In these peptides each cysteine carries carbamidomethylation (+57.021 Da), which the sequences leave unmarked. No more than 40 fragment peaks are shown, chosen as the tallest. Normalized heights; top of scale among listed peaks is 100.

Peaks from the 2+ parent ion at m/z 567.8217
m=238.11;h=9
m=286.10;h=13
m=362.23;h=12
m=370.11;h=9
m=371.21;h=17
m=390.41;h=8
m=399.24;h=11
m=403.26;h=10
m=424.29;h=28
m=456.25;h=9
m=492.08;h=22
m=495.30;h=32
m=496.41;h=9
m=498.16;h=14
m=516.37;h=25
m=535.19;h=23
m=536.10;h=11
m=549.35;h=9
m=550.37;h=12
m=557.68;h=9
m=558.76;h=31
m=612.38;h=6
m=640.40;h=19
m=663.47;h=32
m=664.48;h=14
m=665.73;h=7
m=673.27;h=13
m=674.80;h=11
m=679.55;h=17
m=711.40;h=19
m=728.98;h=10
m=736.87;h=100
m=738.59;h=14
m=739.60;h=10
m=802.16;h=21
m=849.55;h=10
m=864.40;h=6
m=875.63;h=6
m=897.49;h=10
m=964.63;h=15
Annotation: y2 +GR[Label:13C(6)] = 238.11, y3 +W = 424.29, y4 +A = 495.30, y6 +LA = 679.55, y8 +IG = 849.55, y9 +D = 964.63, b3 +VAD = 286.10, b4 +I = 399.24, b5 +G = 456.25, b7 +LA = 640.40, b8 +A = 711.40, b9 +W = 897.49, y5-NH3 = 549.35, a4 = 371.21, a7 = 612.38, precursor-H2O 2+ = 558.76, y4 isotope = 496.41
Best match: VADIGLAAWGR[Label:13C(6)] 99%
Mods: a heavy SILAC label on R11 | Formula: C45[13C]6H81N15O14 | Monoisotopic mass: 1133.6289 Da | Share of listed intensity explained: 40% | Species: Homo sapiens | Stretches of unproven order: V1-A2, L6-A7, G10-R11

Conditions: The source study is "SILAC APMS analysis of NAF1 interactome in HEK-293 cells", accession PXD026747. The sample is from Homo sapiens. SILAC (light/medium/heavy) GFP-Trap IP, SDS-PAGE, ten gel slices, in-gel trypsin digestion, nanoLC on LTQ Orbitrap Elite, CID in ion trap. Recorded for this sample: strain: Flp-In T-REx 293; material: cells; time: 3 h induction. The proteins were cleaved with trypsin. The instrument was LTQ Orbitrap Elite. Fragment masses are of low resolution, good to about 0.5 m/z.